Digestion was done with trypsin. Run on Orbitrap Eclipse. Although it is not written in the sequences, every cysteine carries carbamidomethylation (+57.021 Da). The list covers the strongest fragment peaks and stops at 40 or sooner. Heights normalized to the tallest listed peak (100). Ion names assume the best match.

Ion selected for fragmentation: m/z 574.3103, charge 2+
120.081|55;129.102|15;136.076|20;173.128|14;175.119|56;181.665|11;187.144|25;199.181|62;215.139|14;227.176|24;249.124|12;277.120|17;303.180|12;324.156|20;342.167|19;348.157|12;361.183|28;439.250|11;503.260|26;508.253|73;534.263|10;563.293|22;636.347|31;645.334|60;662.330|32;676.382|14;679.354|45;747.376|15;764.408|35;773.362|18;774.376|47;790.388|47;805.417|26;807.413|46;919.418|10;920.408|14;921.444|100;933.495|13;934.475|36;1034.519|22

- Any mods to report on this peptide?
  No, nothing to report.

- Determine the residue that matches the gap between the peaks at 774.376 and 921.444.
  Delta = 147.068; match: phenylalanine (F) (residue mass 147.068).

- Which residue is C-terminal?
  R (arginine).

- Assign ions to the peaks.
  [(175.119, "y1 +R"), (303.180, "y3 +AG"), (503.260, "y5 +AE"), (645.334, "y7 +AA"), (774.376, "y8 +E"), (921.444, "y9 +F"), (1034.519, "y10 +L"), (227.176, "b2 +IL"), (199.181, "a2"), (348.157, "internal-FEA"), (120.081, "imm(F)")]

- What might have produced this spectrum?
  ILFEAAAEAGR (confident)

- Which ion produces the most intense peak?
  The annotation at m/z 921.444 is y9, which stands for the last 9 residues (FEAAAEAGR), charge 1+.